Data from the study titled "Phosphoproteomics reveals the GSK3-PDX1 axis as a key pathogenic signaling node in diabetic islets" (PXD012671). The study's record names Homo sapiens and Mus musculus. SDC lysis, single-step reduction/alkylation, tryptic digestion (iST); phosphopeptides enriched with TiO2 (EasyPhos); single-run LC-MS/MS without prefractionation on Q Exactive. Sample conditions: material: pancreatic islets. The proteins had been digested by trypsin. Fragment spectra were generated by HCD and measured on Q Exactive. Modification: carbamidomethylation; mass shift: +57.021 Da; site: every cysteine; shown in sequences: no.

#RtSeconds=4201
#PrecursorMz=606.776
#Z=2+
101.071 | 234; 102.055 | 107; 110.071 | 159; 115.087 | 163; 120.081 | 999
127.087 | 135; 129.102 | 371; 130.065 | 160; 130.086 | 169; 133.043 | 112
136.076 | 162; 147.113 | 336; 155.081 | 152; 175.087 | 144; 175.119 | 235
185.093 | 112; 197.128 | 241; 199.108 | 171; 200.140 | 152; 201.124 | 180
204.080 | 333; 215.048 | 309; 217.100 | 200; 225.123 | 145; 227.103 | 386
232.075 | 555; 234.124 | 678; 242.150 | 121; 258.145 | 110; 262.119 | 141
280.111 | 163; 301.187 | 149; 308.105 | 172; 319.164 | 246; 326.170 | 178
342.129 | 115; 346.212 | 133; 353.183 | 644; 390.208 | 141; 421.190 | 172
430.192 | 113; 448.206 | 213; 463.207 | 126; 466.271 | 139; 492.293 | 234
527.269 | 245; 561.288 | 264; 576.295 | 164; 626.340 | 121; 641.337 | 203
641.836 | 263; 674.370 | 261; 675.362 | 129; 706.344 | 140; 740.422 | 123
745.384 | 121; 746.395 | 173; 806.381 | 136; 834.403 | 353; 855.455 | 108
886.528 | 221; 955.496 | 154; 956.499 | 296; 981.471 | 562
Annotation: y1 +K = 147.113 | y3 +GD = 319.164 | y4 +E = 448.206 | y5 +L = 561.288 | y6 +L = 674.370 | y7 +C = 834.403 | y8 +F = 981.471 | b2 +AC = 232.075 | y1-H2O = 129.102 | y1-NH3 = 130.086 | y4-H2O = 430.192 | a2 = 204.080 | internal FCL = 421.190 | E immonium = 102.055 | F immonium = 120.081 | C(cam) immonium = 133.043
Proposed peptides:
* ACFCLLEGDK	0.99
Formula: C51H81N13O17S2
Bond coverage: 7 of 9
Observed mass: 1211.537 Da
Order not fixed by the main ion series: A1-C2, G8-D9
Apparently also in the isolation window: NFGTDPEVTDLVHNTR (3+), giving y1 = 175.119 | b2 = 262.119 | y3 = 390.208 | y4 = 527.269 | y5 = 626.340 | y8 = 955.496